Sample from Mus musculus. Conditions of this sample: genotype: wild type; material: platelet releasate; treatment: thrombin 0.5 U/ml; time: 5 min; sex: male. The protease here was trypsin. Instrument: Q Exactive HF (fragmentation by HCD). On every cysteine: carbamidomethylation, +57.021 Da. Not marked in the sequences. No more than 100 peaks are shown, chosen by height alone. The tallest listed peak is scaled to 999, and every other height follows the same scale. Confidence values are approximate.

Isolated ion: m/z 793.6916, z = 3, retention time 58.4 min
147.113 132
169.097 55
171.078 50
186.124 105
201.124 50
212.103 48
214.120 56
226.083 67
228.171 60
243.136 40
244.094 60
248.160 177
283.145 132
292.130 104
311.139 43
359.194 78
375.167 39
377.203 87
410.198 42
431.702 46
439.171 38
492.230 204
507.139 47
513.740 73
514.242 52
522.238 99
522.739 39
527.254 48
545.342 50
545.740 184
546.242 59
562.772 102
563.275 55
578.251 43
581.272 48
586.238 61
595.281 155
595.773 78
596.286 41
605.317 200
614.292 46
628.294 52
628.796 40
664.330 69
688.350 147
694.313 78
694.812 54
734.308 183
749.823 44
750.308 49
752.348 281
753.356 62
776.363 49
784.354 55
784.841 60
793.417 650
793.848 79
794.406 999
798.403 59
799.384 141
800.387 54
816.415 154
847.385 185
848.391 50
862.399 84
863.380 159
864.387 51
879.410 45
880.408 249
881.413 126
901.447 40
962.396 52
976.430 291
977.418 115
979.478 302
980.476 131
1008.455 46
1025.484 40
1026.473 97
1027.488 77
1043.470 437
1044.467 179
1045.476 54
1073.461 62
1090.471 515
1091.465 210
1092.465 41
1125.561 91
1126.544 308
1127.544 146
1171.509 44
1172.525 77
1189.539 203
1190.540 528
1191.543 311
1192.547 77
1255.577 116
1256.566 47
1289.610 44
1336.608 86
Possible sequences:
1. VKDM(+15.99)EDLENVFYQM(+15.99)IDETK | very high, 99%
Modified residues: oxidation on M4 and oxidation on M14; Theoretical neutral mass: 2378.0658 Da; Precursor error: -5.4 ppm
Peak assignments: 147.113 y1, 248.160 y2, 377.203 y3, 492.230 y4, 605.317 y5, 752.348 y6, 880.408 y7, 1043.470 y8, 522.238 y8^2+, 1190.540 y9, 595.773 y9^2+, 1289.610 y10, 228.171 b2, 734.308 b6, 847.385 b7, 976.430 b8, 1090.471 b9, 545.740 b9^2+, 1189.539 b10, 1336.608 b11, 359.194 y3-H2O, 688.350 y6-CH4SO, 816.415 y7-CH4SO, 862.399 y7-H2O, 863.380 y7-NH3, 431.702 y7-H2O^2+, 979.478 y8-CH4SO, 1126.544 y9-CH4SO, 1026.473 b9-CH4SO, 1172.525 b10-NH3, 186.124 internal-NV-CO, 214.120 internal-NV, 226.083 internal-EN-H2O, 243.136 internal-LE, 244.094 internal-EN, 283.145 internal-FY-CO, 292.130 internal-YQ, 311.139 internal-FY, 507.139 internal-DM(+15.99)ED, 522.739 y8^2+ 13C, 546.242 b9^2+ 13C, 753.356 y6 13C, 848.391 b7 13C, 864.387 y7-NH3 13C, 881.413 y7 13C, 980.476 y8-CH4SO 13C, 1044.467 y8 13C, 1045.476 y8 13C2, 1091.465 b9 13C, 1092.465 b9 13C2, 1127.544 y9-CH4SO 13C, 1191.543 y9 13C, 1192.547 y9 13C2